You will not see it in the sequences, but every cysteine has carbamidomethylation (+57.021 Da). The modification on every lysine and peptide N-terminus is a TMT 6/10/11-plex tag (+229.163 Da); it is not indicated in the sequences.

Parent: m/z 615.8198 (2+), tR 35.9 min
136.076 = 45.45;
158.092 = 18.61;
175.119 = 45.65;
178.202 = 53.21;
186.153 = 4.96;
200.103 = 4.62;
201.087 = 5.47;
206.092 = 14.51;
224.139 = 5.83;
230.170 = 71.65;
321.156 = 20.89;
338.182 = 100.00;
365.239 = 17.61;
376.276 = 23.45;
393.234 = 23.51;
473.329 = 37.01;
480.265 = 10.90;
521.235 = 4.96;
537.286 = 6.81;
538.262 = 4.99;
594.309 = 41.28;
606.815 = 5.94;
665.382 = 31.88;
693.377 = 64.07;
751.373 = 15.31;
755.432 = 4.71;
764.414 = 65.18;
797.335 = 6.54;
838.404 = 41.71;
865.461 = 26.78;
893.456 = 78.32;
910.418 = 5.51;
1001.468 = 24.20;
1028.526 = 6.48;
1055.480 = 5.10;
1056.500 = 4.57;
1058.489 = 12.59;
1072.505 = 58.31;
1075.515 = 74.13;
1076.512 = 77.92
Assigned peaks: {"y1 +R": 175.119, "y2 +Y": 338.182, "y4 +AE": 538.262, "y7 +GGV": 751.373, "y8 +S": 838.404, "b1 +Y": 393.234, "b2 +S": 480.265, "b3 +G": 537.286, "b4 +G": 594.309, "b5 +V": 693.377, "b6 +A": 764.414, "b7 +E": 893.456, "y1-NH3": 158.092, "y2-NH3": 321.156, "y4-NH3": 521.235, "a1": 365.239, "a5": 665.382, "a7": 865.461, "precursor-H2O^2": 606.815, "internal AE": 201.087, "imm Y": 136.076, "tag ion": 230.170}
Putative peptide: YSGGVAEYR
Reliability: 0.99
Calculated mass: 1229.6243 Da
Bond coverage: 8 of 8
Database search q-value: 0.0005
Source protein: GMP reductase 2 (Gmpr2, Q99L27)
Stretches of unproven order: none

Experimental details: The sample was obtained from Mus musculus. Recorded for this sample: run type: fraction series; material: liver; genotype: Hlcs floxed; time: 24 h fasted; tmt mix: eGFP-injected control and iCre-injected Hlcs liver knockout; fraction: 22. enzyme=trypsin. Instrument and fragmentation method: Orbitrap Fusion Lumos, HCD.